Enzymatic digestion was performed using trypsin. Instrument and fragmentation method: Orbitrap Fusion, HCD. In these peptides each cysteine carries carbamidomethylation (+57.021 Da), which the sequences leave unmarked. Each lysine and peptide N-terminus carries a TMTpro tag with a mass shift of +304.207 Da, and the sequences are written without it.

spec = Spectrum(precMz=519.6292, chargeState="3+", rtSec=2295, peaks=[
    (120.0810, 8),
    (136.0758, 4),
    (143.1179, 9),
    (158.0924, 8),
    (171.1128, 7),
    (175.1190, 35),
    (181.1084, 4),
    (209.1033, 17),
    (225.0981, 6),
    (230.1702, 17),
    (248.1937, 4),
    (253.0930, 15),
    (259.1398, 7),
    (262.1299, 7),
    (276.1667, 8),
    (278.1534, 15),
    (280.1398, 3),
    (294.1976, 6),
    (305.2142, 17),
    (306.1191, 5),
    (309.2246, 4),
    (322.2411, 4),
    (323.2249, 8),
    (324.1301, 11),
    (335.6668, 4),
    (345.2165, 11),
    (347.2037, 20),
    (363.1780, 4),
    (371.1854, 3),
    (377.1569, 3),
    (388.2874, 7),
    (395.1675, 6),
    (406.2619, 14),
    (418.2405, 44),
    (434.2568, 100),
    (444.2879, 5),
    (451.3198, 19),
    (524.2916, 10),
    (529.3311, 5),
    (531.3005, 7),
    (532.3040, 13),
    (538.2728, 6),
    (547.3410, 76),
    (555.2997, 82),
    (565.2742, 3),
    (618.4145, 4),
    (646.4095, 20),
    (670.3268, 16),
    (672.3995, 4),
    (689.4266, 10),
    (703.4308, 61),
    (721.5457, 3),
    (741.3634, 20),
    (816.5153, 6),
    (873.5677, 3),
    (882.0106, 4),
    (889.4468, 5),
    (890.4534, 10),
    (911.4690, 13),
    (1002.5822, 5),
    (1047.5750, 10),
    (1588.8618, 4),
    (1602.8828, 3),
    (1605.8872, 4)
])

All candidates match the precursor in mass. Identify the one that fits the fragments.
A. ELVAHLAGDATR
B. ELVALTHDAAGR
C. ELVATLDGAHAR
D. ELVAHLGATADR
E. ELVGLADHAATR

ELVGLADHAATR, choice E.

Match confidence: 99%
Ion assignments:
143.12: internal-GL-CO
158.09: y(1)-NH3+
171.11: internal-GL
175.12: y(1)+
181.11: internal-HA-CO
209.10: internal-HA
225.10: internal-DH-CO
253.09: internal-DH
259.14: y(2)-NH3+
276.17: y(2)+
278.15: y(5)++
280.14: internal-HAA
305.21: whole tag
324.13: internal-ADH
335.67: y(6)++
347.20: y(3)+
371.19: y(7)++
395.17: internal-ADHA
406.26: a(1)+
418.24: y(4)+
434.26: b(1)+
529.33: b(2)-H2O+
538.27: y(5)-NH3+
547.34: b(2)+
555.30: y(5)+
618.41: a(3)+
646.41: b(3)+
670.33: y(6)+
703.43: b(4)+
741.36: y(7)+
816.52: b(5)+
911.47: y(9)+
1002.58: b(7)+